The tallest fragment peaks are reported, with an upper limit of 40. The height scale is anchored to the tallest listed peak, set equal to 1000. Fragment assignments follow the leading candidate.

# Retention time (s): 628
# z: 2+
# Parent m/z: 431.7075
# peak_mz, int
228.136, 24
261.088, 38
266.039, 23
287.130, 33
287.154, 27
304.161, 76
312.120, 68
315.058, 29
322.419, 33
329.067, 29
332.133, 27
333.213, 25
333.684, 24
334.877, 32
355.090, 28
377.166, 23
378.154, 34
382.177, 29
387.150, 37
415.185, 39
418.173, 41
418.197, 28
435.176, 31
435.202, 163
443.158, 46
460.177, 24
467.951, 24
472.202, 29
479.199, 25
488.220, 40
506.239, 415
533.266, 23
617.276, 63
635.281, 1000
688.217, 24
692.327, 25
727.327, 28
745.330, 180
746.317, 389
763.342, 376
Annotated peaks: 304.16 = y2, 435.20 = y3, 506.24 = y4, 635.28 = y5, 763.34 = y6, 382.18 = y6 2+, 228.14 = b2, 418.17 = y3-NH3, 617.28 = y5-H2O, 745.33 = y6-H2O, 746.32 = y6-NH3, 261.09 = int. ME
Top hit: VQEAMER
Estimated confidence: 0.99
PTMs: none
Mass error: -1.2 ppm
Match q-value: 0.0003
Organism: Caulobacter vibrioides
Precursor neutral mass: 861.400 Da

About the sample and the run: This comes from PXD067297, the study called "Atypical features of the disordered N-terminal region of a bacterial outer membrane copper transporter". The sample is from Caulobacter vibrioides NA1000. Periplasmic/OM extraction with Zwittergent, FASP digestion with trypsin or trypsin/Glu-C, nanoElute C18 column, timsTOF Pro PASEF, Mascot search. Sample conditions: strain: NA1000; medium: PYE. The proteins had been digested by trypsin. Data acquired on timsTOF Pro.